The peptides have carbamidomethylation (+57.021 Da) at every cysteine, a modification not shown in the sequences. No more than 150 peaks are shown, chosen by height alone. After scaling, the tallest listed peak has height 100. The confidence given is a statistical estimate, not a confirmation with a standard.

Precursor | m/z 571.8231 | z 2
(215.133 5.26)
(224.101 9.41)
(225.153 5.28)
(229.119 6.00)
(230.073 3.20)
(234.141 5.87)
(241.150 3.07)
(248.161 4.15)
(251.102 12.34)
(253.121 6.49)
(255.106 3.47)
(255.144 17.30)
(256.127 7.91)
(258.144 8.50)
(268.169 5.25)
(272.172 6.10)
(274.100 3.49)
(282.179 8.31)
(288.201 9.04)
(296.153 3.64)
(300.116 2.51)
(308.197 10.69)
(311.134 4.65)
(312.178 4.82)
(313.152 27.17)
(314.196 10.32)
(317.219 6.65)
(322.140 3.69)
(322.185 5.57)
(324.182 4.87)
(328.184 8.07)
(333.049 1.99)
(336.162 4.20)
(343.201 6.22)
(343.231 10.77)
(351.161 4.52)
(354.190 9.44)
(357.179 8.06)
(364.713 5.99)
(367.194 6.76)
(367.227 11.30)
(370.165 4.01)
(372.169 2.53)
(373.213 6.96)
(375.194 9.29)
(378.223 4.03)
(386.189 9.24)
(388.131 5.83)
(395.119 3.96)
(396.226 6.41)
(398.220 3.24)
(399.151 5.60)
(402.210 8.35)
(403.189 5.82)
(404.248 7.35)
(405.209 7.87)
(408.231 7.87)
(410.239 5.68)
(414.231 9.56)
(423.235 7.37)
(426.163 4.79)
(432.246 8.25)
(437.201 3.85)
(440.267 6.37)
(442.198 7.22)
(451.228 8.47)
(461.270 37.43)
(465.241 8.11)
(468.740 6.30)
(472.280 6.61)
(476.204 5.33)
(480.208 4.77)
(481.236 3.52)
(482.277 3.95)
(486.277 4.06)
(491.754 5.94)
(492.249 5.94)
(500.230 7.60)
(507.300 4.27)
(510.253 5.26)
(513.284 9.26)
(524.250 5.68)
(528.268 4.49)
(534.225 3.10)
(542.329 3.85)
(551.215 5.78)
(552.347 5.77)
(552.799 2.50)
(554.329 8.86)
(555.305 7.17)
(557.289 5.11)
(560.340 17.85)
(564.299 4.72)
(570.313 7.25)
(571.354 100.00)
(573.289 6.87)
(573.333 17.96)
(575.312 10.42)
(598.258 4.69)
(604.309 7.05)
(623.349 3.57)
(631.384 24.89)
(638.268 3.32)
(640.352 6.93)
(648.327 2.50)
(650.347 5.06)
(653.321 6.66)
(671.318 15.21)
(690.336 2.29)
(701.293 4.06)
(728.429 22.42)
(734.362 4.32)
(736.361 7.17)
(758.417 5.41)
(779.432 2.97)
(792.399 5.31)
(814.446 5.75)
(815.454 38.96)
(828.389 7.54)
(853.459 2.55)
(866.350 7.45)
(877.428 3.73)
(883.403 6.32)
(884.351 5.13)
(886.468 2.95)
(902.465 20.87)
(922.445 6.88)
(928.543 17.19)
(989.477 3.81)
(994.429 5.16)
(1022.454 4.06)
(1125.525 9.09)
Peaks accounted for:
256.127	internal-SPA
258.144	internal-SGI
317.219	y3
328.184	b3
364.713	y8^2
404.248	y4
408.231	y9^2
461.270	y5
542.329	y6-18
560.340	y6
631.384	y7
728.429	y8
815.454	y9
928.543	y10
Ranking:
#1 DVISPAVGSGIK | confident
Modified residues: none | Calculated monoisotopic mass: 1141.6343 Da | Intensity explained: 20% | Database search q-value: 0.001 | Precursor neutral mass: 1141.632 Da | Cleavage: one end was not made by the enzyme | Order not fixed by the main ion series: D1-V2, G10-K12

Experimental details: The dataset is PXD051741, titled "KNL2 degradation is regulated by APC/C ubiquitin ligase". organism=Arabidopsis thaliana. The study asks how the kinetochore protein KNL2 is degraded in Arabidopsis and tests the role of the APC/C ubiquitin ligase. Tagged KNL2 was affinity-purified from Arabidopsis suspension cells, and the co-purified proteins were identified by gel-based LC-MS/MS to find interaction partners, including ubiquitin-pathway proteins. Digestion protease: trypsin. Mass spectrometer: maXis.